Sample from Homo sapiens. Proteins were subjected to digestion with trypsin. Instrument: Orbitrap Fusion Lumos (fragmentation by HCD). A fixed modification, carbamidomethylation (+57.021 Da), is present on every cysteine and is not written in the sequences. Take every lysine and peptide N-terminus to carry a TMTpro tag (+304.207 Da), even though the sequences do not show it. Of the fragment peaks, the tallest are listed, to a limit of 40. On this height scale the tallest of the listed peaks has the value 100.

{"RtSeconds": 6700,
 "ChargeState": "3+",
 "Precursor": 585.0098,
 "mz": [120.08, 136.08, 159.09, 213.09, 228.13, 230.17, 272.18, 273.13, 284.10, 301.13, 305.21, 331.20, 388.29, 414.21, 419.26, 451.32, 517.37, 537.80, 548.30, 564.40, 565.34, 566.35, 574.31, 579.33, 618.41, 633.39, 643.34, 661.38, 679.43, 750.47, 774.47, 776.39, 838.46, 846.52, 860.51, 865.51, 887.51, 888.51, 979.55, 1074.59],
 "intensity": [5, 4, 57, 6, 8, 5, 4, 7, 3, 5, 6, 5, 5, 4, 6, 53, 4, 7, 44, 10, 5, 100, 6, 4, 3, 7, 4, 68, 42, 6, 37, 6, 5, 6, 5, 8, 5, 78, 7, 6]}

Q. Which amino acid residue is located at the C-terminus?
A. Lysine, written K.

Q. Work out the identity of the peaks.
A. 159.09 [imm(W)]; 228.13 [IN internal]; 273.13 [NW-CO internal]; 301.13 [NW internal]; 305.21 [cleaved tag]; 414.21 [INW internal]; 419.26 [b1]; 451.32 [y1]; 548.30 [b2]; 566.35 [y2]; 579.33 [precursor-NH3^3]; 633.39 [a3]; 661.38 [b3]; 679.43 [y3]; 774.47 [b4]; 860.51 [a5]; 865.51 [y4]; 888.51 [b5]; 979.55 [y5]; 1074.59 [b6]

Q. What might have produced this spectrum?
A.
1. NEIINWLDK - 0.99

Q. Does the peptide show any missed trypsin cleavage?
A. No.